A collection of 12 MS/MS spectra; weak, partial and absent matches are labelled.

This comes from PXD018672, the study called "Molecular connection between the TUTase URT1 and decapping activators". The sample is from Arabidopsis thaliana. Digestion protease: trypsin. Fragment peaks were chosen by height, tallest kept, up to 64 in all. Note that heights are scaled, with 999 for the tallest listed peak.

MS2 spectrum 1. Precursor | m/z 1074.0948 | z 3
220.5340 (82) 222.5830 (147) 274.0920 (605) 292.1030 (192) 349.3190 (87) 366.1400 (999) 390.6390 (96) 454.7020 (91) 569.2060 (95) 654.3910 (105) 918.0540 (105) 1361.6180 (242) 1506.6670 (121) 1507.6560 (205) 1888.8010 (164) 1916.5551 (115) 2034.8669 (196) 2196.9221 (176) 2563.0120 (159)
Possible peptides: unassigned
Precursor neutral mass: 3219.263 Da

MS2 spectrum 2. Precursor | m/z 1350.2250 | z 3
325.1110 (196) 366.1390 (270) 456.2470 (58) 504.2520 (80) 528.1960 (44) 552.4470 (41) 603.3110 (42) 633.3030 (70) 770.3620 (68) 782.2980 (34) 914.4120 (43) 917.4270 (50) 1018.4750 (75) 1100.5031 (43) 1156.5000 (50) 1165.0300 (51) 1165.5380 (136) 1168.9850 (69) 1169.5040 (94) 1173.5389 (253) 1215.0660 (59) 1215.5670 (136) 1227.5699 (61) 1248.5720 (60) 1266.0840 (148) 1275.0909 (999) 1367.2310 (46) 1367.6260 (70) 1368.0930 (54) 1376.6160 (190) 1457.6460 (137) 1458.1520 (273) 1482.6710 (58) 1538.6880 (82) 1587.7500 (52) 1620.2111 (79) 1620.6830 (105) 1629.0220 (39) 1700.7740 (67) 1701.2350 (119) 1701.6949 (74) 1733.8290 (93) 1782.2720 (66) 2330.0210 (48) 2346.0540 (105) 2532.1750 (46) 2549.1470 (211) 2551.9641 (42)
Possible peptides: unknown
Precursor neutral mass: 4047.653 Da

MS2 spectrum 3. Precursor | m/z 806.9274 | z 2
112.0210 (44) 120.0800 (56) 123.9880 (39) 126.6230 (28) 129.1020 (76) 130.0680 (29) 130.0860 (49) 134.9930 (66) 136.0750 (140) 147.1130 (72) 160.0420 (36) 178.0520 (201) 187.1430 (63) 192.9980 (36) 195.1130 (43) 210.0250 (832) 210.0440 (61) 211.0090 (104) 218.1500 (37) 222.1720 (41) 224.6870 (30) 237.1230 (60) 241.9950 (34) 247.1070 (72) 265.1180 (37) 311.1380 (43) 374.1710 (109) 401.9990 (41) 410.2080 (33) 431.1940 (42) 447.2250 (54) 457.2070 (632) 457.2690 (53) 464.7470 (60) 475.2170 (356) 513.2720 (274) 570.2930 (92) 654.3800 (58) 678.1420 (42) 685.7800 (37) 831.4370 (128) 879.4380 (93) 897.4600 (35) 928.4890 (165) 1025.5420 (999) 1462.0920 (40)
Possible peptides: none found
Precursor neutral mass: 1611.840 Da

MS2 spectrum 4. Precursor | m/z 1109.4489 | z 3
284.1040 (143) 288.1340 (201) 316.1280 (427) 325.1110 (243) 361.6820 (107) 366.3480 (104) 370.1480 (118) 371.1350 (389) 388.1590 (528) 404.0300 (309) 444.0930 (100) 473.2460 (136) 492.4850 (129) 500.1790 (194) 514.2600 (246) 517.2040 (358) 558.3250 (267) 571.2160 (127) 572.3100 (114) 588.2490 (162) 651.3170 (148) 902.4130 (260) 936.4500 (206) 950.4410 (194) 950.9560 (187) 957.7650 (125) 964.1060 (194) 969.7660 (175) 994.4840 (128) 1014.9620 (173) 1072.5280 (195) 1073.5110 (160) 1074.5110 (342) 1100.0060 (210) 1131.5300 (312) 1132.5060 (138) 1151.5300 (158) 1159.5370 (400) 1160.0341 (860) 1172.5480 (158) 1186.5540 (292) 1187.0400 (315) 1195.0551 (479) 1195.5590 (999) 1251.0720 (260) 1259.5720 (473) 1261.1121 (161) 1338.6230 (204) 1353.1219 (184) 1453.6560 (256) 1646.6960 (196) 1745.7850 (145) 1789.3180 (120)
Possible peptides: no reliable match
Precursor neutral mass: 3325.325 Da

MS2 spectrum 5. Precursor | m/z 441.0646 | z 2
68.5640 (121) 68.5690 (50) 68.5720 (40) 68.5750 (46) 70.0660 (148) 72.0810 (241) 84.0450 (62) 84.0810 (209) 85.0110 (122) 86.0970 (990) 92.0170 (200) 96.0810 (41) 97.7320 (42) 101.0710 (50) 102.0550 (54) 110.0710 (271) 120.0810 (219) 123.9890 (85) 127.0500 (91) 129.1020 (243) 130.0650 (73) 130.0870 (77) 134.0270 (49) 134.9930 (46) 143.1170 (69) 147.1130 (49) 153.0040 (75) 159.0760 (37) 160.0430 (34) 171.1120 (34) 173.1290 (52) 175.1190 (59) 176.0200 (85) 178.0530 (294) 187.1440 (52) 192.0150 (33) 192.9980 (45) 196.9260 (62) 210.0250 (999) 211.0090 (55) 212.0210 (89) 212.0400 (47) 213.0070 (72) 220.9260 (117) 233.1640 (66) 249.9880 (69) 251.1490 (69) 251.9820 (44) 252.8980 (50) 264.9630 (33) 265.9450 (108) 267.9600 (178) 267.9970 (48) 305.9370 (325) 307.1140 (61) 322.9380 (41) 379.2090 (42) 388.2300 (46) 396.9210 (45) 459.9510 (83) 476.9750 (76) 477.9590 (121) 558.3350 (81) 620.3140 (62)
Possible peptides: none found
Precursor neutral mass: 880.115 Da

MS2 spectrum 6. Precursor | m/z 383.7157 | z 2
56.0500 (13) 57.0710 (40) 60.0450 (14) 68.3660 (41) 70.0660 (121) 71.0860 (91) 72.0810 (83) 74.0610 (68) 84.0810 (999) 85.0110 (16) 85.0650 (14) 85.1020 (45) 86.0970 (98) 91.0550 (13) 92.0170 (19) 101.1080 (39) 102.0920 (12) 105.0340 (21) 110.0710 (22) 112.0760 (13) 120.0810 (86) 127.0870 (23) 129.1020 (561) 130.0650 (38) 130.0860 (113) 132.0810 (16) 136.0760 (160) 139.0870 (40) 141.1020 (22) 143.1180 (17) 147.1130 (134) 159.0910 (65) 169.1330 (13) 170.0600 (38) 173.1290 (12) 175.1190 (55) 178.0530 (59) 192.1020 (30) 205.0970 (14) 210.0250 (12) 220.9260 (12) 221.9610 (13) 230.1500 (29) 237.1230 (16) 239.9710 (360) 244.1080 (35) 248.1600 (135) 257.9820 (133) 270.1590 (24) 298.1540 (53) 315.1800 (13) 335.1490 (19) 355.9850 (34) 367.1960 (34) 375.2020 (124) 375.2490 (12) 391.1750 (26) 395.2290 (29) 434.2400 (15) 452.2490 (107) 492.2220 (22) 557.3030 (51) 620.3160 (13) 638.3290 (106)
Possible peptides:
- RSAGFTK [65%]
Precursor neutral mass: 765.417 Da
Peaks accounted for:
56.0500 (13)(?) 57.0710 (40)(?) 60.0450 (14)(immonium S) 68.3660 (41)(?) 70.0660 (121)(?) 71.0860 (91)(?) 72.0810 (83)(?) 74.0610 (68)(immonium T) 84.0810 (999)(immonium K-NH3) 85.0110 (16)(?) 85.0650 (14)(?) 85.1020 (45)(?) 86.0970 (98)(?) 91.0550 (13)(?) 92.0170 (19)(?) 101.1080 (39)(immonium K) 102.0920 (12)(?) 105.0340 (21)(?) 110.0710 (22)(?) 112.0760 (13)(?) 120.0810 (86)(immonium F) 127.0870 (23)(?) 129.1020 (561)(y_1-H2O) 130.0650 (38)(?) 130.0860 (113)(y_1-NH3) 132.0810 (16)(?) 136.0760 (160)(?) 139.0870 (40)(?) 141.1020 (22)(?) 143.1180 (17)(?) 147.1130 (134)(y_1) 159.0910 (65)(?) 169.1330 (13)(?) 170.0600 (38)(?) 173.1290 (12)(?) 175.1190 (55)(?) 178.0530 (59)(?) 192.1020 (30)(?) 205.0970 (14)(?) 210.0250 (12)(?) 220.9260 (12)(?) 221.9610 (13)(?) 230.1500 (29)(y_2-H2O) 237.1230 (16)(?) 239.9710 (360)(?) 244.1080 (35)(?) 248.1600 (135)(y_2) 257.9820 (133)(?) 270.1590 (24)(?) 298.1540 (53)(b_3-NH3) 315.1800 (13)(b_3) 335.1490 (19)(?) 355.9850 (34)(?) 367.1960 (34)(?) 375.2020 (124)(p-NH3²⁺) 375.2490 (12)(?) 391.1750 (26)(?) 395.2290 (29)(y_3) 434.2400 (15)(y_4-H2O) 452.2490 (107)(y_4) 492.2220 (22)(?) 557.3030 (51)(?) 620.3160 (13)(b_6) 638.3290 (106)(?)

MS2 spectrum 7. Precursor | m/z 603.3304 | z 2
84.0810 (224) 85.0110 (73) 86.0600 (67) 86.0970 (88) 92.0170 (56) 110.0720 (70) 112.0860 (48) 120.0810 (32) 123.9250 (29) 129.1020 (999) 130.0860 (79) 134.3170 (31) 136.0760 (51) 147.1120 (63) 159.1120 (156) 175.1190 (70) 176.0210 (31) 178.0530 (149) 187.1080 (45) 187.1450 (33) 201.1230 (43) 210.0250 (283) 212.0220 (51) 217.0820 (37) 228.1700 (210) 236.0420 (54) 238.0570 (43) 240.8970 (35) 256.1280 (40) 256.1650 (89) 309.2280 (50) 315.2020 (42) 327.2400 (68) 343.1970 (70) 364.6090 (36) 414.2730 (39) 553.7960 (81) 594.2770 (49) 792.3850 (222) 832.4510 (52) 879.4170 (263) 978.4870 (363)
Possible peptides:
- VKVSPSGQEFK [95%]
Matched intensity: 61%
Precursor neutral mass: 1204.646 Da
Peaks accounted for:
84.0810 (224)(immonium K-NH3) 85.0110 (73)(?) 86.0600 (67)(?) 86.0970 (88)(?) 92.0170 (56)(?) 110.0720 (70)(?) 112.0860 (48)(?) 120.0810 (32)(immonium F) 123.9250 (29)(?) 129.1020 (999)(y_1-H2O) 130.0860 (79)(y_1-NH3) 134.3170 (31)(?) 136.0760 (51)(?) 147.1120 (63)(y_1) 159.1120 (156)(?) 175.1190 (70)(?) 176.0210 (31)(?) 178.0530 (149)(?) 187.1080 (45)(?) 187.1450 (33)(?) 201.1230 (43)(?) 210.0250 (283)(?) 212.0220 (51)(?) 217.0820 (37)(?) 228.1700 (210)(b_2) 236.0420 (54)(?) 238.0570 (43)(?) 240.8970 (35)(?) 256.1280 (40)(?) 256.1650 (89)(b_5²⁺) 309.2280 (50)(b_3-H2O) 315.2020 (42)(int KVS) 327.2400 (68)(b_3) 343.1970 (70)(?) 364.6090 (36)(?) 414.2730 (39)(b_4) 553.7960 (81)(y_10²⁺) 594.2770 (49)(?) 792.3850 (222)(y_7) 832.4510 (52)(?) 879.4170 (263)(y_8) 978.4870 (363)(y_9)

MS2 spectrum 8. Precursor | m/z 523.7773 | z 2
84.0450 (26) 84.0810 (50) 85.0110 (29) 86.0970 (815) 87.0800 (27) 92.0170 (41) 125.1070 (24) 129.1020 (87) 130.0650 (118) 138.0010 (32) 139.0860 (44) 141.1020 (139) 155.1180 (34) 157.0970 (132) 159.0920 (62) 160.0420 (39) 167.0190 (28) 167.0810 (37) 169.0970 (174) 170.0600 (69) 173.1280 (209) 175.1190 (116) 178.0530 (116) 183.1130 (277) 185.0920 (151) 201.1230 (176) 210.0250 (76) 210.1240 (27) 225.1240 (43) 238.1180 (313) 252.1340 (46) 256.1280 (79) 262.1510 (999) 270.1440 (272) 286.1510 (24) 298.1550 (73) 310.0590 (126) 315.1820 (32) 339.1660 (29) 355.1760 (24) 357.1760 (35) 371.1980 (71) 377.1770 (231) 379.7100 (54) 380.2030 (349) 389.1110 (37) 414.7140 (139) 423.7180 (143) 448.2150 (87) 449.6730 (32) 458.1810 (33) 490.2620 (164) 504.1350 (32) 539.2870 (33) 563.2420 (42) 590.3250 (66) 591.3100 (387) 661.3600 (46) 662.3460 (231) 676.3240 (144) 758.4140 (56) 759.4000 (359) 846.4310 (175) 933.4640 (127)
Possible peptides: unassigned
Precursor neutral mass: 1045.540 Da

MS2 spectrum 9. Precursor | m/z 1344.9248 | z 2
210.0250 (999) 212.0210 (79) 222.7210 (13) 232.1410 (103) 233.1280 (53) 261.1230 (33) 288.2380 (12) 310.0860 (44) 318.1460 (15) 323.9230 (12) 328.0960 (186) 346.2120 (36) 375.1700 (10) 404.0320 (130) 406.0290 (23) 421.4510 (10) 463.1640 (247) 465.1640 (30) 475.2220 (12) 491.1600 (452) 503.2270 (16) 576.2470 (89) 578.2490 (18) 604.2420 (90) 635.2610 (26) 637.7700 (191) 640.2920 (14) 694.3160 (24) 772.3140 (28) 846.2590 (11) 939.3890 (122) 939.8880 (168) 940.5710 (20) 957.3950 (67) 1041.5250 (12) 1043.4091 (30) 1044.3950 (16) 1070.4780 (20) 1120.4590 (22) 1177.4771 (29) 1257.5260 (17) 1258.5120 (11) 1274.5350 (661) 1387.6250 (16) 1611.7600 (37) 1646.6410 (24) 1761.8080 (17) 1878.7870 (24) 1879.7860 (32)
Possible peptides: unassigned
Precursor neutral mass: 2687.835 Da

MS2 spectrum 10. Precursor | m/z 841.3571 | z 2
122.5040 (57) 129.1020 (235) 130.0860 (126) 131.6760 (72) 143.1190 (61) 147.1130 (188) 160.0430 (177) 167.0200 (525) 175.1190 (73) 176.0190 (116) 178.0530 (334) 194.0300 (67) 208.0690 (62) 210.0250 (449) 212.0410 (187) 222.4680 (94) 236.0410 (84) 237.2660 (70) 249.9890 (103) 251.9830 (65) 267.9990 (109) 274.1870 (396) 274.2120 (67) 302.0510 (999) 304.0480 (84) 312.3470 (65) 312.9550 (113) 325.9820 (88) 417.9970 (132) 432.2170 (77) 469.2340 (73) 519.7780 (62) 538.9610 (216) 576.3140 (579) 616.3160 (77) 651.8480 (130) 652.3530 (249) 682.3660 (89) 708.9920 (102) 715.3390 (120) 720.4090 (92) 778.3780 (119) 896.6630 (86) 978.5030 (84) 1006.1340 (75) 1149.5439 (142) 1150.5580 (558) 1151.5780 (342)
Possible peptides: unassigned
Precursor neutral mass: 1680.700 Da

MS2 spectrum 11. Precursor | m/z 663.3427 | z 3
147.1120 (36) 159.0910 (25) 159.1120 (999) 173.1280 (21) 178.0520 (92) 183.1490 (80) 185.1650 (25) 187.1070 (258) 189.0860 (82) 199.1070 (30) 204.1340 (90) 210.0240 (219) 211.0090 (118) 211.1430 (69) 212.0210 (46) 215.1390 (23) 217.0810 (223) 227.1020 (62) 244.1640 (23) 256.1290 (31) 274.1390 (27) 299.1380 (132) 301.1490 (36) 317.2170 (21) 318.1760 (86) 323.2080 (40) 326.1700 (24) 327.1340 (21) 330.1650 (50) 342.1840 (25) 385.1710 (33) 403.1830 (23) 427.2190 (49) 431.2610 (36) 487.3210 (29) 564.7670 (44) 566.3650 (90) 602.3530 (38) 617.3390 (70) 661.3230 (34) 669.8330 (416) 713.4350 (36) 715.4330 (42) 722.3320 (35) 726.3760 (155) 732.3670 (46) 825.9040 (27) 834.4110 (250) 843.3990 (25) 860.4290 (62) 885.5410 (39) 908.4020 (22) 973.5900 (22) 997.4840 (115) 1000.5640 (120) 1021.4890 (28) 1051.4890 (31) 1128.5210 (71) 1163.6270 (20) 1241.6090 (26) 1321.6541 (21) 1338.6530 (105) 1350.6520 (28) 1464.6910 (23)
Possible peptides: unknown
Precursor neutral mass: 1987.006 Da

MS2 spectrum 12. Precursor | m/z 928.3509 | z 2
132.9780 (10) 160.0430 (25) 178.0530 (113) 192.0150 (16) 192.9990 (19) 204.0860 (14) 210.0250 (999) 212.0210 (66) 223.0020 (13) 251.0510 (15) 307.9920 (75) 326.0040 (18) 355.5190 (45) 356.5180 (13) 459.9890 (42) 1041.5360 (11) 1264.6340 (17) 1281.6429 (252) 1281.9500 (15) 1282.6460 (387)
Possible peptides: unidentified
Precursor neutral mass: 1854.687 Da